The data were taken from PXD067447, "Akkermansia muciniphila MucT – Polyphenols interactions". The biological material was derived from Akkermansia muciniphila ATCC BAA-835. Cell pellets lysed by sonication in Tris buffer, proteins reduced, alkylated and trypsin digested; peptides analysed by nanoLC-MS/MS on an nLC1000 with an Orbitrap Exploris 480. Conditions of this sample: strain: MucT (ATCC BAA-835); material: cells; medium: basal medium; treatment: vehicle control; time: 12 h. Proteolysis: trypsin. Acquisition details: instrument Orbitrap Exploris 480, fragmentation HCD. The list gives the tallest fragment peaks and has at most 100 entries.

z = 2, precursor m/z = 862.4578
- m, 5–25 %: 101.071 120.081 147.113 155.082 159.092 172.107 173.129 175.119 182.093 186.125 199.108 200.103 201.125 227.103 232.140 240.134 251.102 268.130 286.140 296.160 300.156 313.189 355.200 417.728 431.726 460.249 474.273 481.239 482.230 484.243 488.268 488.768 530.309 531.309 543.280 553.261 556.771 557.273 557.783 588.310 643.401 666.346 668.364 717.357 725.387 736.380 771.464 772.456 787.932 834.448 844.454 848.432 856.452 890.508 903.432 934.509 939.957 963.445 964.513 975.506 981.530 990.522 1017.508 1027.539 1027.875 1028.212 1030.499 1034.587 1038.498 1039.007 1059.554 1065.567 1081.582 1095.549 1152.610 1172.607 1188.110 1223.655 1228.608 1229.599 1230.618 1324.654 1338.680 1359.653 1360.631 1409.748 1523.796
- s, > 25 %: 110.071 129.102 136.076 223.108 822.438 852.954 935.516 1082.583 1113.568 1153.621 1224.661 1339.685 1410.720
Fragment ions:
147.113 → y1
666.346 → y6
822.438 → y8
935.516 → y9
1034.587 → y10
1410.720 → y13
1523.796 → y14
201.125 → b2
543.280 → b5
129.102 → y1-H2O
725.387 → b7-CH4SO
173.129 → a2
120.081 → immonium F
Interpretation: SLLN(+0.98)NM(+15.99)VIGVSEGFVK
Certainty: uncertain
Other contenders: SLLNN(+0.98)M(+15.99)VIGVSEGFVK [outside chance]
Precursor neutral mass: 1722.901 Da